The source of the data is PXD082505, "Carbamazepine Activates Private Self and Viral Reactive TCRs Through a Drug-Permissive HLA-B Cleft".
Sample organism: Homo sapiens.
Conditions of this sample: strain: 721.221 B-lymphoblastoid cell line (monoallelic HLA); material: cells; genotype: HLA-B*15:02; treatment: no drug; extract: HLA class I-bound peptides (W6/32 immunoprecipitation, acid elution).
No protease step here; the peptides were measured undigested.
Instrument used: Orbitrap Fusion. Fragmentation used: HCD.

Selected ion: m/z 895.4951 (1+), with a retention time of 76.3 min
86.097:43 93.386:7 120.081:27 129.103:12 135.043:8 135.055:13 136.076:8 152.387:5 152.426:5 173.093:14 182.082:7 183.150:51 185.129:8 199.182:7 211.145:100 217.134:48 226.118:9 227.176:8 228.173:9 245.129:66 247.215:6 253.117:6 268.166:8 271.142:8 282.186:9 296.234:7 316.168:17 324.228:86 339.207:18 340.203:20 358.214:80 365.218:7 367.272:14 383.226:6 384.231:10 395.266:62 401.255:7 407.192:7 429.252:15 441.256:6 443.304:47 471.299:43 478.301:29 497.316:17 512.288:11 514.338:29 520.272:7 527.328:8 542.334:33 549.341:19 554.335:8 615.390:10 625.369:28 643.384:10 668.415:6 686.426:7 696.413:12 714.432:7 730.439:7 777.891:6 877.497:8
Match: FPLLATAY
Probability: 0.98
Modified residues: none; Elemental formula: C45H66N8O11; Calculated monoisotopic mass: 894.4851 Da; Precursor error: +3.0 ppm; Matched intensity: 54%; Backbone bonds with an ion: 6 of 7; Protein: Peroxisomal acyl-coenzyme A oxidase 1 (ACOX1, Q15067); Precursor neutral mass: 894.488 Da; Order taken from the database: F1-P2
Fragment assignments:
mz,ion
182.082,y1 +Y
253.117,y2 +A
245.129,b2 +FP
358.214,b3 +L
471.299,b4 +L
542.334,b5 +A
643.384,b6 +T
407.192,y4-H2O
625.369,b6-H2O
696.413,b7-H2O
217.134,a2
443.304,a4
514.338,a5
615.390,a6
324.228,internal PLL
395.266,internal PLLA
86.097,imm. L/I
120.081,imm. F
136.076,imm. Y